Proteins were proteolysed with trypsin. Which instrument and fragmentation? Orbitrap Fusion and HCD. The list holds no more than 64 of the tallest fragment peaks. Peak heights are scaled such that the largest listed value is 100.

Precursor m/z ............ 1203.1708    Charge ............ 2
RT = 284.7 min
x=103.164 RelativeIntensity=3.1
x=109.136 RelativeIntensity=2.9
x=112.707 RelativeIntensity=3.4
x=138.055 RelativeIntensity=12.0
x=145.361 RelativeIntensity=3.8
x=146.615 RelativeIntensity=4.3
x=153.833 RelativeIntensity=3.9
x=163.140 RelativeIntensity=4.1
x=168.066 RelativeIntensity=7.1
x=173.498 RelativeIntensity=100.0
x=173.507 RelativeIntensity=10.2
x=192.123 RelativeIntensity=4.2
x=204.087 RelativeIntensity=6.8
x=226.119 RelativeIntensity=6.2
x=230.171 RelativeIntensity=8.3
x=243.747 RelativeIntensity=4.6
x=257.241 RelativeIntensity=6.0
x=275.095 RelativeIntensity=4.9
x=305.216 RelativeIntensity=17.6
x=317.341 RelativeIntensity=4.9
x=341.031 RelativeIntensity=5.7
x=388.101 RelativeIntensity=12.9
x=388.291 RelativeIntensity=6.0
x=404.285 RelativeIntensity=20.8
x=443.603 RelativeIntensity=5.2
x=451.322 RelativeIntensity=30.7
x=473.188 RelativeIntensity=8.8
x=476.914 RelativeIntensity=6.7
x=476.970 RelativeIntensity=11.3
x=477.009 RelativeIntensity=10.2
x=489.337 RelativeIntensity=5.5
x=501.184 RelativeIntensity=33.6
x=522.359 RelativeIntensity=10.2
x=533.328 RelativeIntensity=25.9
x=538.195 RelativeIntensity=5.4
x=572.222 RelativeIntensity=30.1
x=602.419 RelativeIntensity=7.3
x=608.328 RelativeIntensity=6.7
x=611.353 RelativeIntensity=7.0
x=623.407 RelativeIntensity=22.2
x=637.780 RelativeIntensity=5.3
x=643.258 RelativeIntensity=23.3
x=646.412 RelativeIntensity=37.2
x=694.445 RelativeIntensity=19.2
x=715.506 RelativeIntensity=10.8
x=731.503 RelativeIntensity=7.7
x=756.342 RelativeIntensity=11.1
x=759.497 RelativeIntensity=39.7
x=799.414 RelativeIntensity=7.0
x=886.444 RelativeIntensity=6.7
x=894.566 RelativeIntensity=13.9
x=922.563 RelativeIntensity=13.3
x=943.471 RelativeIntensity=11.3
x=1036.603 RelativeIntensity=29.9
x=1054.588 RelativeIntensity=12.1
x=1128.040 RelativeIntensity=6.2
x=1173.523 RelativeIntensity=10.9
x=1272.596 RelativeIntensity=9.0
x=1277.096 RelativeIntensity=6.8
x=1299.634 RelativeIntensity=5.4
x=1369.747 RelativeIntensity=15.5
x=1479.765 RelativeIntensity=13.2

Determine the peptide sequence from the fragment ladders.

Precursor (2+) at m/z 1203.1708: neutral mass 2404.327 Da.

In the y series, reading runs from the C-terminus and begins at water plus a proton (19.018):
y1 451.322: +432.304 = K(+304.21)
y2 522.359: +71.037 = A
y3 623.407: +101.048 = T
y4 694.445: +71.038 = A
y6 894.566: +200.121 = possibly L/I + S, or T + V (order not shown)
y7 1054.588: +160.022 = C(+57.02)
y ion 1369.747: +315.159 = residues left unassigned
Difference between MH+ and the last y ion: 1035.59 = residues left unassigned

In the b series, reading runs from the N-terminus and begins at a proton (1.007):
b1 404.285: +403.278 = V with the terminal +304.21
b2 533.328: +129.043 = E
b3 646.412: +113.084 = L/I
b4 759.497: +113.085 = L/I
b5 922.563: +163.066 = Y
b6 1036.603: +114.040 = N

Result: [TMTpro]-VELLYN[315.159 Da]C[Carbamidomethyl][200.121 Da]ATAK[TMTpro], incomplete where a mass is shown. I and L are not distinguished.

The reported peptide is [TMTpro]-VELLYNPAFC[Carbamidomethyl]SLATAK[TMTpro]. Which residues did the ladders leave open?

The gap of 315.159 is PAF, calculated 315.158.
The gap of 200.121 is SL, calculated 200.116.
Calculated mass 2404.332 Da; observed 2404.327 Da.

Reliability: near certain
Assignments: 305.216 [intact tag], 404.285 [b1], 451.322 [y1], 522.359 [y2], 533.328 [b2], 623.407 [y3], 646.412 [b3], 694.445 [y4], 731.503 [a4], 759.497 [b4], 894.566 [y6], 922.563 [b5], 1036.603 [b6], 1054.588 [y7], 1369.747 [y10]